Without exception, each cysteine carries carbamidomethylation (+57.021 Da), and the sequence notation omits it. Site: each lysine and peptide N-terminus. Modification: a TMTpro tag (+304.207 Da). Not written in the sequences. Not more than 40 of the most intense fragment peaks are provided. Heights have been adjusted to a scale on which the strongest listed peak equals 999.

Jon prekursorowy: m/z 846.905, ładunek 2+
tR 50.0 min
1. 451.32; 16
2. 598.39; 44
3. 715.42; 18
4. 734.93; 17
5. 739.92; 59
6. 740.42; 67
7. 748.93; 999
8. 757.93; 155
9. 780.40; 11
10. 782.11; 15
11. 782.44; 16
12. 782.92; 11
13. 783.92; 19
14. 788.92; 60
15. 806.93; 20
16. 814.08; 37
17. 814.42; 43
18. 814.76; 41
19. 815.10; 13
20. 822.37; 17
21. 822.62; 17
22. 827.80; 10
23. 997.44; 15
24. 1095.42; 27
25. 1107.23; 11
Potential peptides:
1. RNAS(ph)S(ph)DFK, probability 0.90
Formula: C54[13C]14H113N15[15N]4O26P2
Monoisotopic mass: 1691.7930 Da
Share of listed intensity explained: 8%
Bond coverage: 2 of 7
From protein: Serine/arginine-rich splicing factor 4 (PF3D7_1022400, Q8IJI0)
Organism: Plasmodium falciparum
Measured neutral mass: 1691.795 Da
Peak assignments:
451.32 → y1
598.39 → y2
715.42 → b4-H3PO4
782.44 → y4-H3PO4
997.44 → b6-H3PO4
1095.42 → b6

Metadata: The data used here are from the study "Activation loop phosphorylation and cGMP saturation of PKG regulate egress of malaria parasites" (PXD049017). The sample originates from Plasmodium falciparum 3D7. The sample: strain: 3D7; material: schizonts; treatment: compound 2 for 2 h then washout for 15 min; extract: phosphopeptides (SMOAC TiO2 and Fe-NTA), high pH reversed-phase fraction; tmt mix: PKG-GFP control, pkg T695A and pkg T695E lines (rapamycin treated), 3 biological x 2 technical replicates; fraction: 4. Proteolysis: trypsin. Spectra from Orbitrap Eclipse, fragmentation method CID.